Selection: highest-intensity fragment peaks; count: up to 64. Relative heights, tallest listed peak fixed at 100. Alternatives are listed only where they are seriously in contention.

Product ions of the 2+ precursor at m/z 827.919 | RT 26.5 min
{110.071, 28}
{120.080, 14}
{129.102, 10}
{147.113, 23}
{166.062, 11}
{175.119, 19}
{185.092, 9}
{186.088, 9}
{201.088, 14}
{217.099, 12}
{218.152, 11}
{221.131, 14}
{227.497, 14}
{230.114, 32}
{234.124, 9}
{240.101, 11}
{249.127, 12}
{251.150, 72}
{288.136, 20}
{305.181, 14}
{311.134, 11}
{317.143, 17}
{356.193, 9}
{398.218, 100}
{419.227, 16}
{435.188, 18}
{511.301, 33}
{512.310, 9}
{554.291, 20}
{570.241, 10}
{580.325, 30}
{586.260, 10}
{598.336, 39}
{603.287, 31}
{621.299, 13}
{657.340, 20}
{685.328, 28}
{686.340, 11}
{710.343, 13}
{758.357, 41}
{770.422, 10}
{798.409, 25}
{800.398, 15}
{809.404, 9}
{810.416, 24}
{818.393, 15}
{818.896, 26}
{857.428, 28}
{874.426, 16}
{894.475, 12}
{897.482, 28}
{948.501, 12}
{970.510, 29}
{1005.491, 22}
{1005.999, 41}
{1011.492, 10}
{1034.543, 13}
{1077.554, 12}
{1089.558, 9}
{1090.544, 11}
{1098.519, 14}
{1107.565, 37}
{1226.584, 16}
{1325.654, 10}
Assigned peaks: imm(H) 110.071 | imm(F) 120.080 | y1-H2O 129.102 | y1 147.113 | b2-H2O 217.099 | y2 218.152 | b3-H2O 288.136 | y3 305.181 | y4 419.227 | b4 435.188 | y9 2+ 554.291 | y5-H2O 603.287 | y5 621.299 | a6 657.340 | b6 685.328 | b12-H2O 2+ 710.343 | y6 758.357 | a7 770.422 | b7 798.409 | y7 857.428 | b8 897.482 | y8 970.510 | b9 1034.543 | y9-H2O 1089.558 | y9-NH3 1090.544 | y9 1107.565
Peptide: FSAELHLVHW[+15.9949]NSAK (90%)
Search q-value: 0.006

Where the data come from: The sample analysed here came from Bos taurus. The sample: strain: Holstein; material: rumen epithelium. The digestion used trypsin. Spectra from Q Exactive HF, fragmentation method HCD.